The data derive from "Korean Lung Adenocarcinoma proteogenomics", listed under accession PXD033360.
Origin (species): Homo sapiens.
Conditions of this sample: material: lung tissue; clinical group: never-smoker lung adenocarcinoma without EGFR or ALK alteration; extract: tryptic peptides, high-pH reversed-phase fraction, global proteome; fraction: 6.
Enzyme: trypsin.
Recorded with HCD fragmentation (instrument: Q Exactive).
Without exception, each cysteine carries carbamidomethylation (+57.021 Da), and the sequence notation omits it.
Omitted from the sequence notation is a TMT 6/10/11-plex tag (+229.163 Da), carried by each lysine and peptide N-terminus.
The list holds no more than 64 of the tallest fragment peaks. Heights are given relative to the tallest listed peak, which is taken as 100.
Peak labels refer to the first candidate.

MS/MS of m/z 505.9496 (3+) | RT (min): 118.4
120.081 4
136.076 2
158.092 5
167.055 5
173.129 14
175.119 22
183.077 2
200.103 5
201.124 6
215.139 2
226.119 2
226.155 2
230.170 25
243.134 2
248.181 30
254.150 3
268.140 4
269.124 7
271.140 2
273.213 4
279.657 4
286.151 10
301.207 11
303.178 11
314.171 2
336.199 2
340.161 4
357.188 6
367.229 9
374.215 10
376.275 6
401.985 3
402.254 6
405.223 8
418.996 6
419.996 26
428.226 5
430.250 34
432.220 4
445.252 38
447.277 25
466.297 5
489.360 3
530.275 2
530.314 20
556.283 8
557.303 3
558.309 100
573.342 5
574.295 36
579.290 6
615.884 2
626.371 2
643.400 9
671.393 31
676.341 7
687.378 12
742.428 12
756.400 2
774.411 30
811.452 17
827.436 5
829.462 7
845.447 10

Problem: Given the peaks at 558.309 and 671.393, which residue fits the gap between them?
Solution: A difference of 113.084 is observed; it matches leucine or isoleucine (L/I), residue mass 113.084.

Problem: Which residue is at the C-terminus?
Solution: It is arginine (R).

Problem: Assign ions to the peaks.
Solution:
158.09: y1-NH3
173.13: int(SL-CO)
175.12: y1
200.10: int(AQ)
201.12: int(SL)
215.14: int(LE-CO)
230.17: cleaved tag
243.13: int(LE)
271.14: int(AAQ)
273.21: a1
286.15: y2-NH3
301.21: b1
303.18: y2
314.17: int(LEA)
357.19: y3-NH3
374.22: y3
402.25: a2
428.23: y4-NH3
430.25: b2
445.25: y4
530.31: a3
556.28: y5-H2O
558.31: b3
574.30: y5
643.40: a4
671.39: b4
687.38: y6
742.43: b5
756.40: y7-H2O
774.41: y7
811.45: b6-H2O
827.44: y8-H2O
829.46: b6
845.45: y8

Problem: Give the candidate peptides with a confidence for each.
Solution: AEQLASLEAAQR, probability 99%

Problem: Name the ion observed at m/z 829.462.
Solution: m/z 829.462: b6, the first 6 residues (AEQLAS), charge 1+.

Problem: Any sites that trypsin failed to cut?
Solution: Count: 0.